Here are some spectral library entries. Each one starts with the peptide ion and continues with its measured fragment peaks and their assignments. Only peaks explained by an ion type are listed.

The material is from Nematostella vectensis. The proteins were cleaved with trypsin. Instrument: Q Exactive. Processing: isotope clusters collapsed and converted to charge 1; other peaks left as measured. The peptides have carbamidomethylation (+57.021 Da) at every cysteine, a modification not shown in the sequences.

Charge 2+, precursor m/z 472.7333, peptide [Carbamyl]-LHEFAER
84.045 5 Imm-E-H2O
86.097 100 Imm-L/I
102.055 5 Imm-E
110.072 55 Imm-H
120.081 20 Imm-F
129.102 17 a1+
158.092 6 y1-NH3+
175.119 26 y1+
249.098 3 internal HE-H2O
267.109 8 internal HE
294.155 10 b2+
375.199 5 y3+
423.198 4 b3+
522.267 29 y4+
633.302 5 y5-H2O+
651.309 45 y5+
788.368 93 y6+
944.462 9 precursor+
Estimated probability: 0.85

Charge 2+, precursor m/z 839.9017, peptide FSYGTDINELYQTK
120.081 39 Imm-F
129.102 13 y1-H2O+
130.086 6 y1-NH3+
136.076 100 Imm-Y
147.113 9 y1+
207.113 19 a2+
217.097 6 b2-H2O+
221.092 7 internal YG
223.108 12 internal SY-CO
230.150 4 y2-H2O+
235.107 12 b2+
244.093 8 internal NE
248.161 15 y2+
251.102 4 internal SY
292.129 3 internal YQ
304.129 2 internal YGT-H2O
308.123 3 internal SYG
322.138 5 internal YGT
357.176 8 internal INE
358.208 6 y3-H2O+
359.192 10 y3-NH3+
376.220 13 y3+
380.159 9 b3-H2O+
437.168 7 internal YGTD
539.283 27 y4+
652.368 14 y5+
763.394 8 y6-H2O+
781.409 9 y6+
878.427 4 y7-NH3+
895.452 41 y7+
1008.539 19 y8+
1123.563 19 y9+
1263.622 11 y11-H2O+
1281.634 40 y11+
1444.698 12 y12+
Estimated probability: 0.99

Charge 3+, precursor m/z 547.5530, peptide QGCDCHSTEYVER
133.043 37 Imm-C(cam)
136.076 93 Imm-Y
168.077 16 b2-H2O+
169.061 14 b2-NH3+
175.119 92 y1+
304.161 50 y2+
329.091 49 b3-NH3+
370.618 15 b6-H2O++
403.230 75 y3+
443.135 38 b4-H2O+
444.119 18 b4-NH3+
510.741 15 y8++
566.291 100 y4+
648.268 49 y10++
677.321 14 y5-H2O+
695.340 51 y5+
756.794 34 y12++
796.381 50 y6+
883.412 75 y7+
1180.499 32 y9+
Estimated probability: 0.99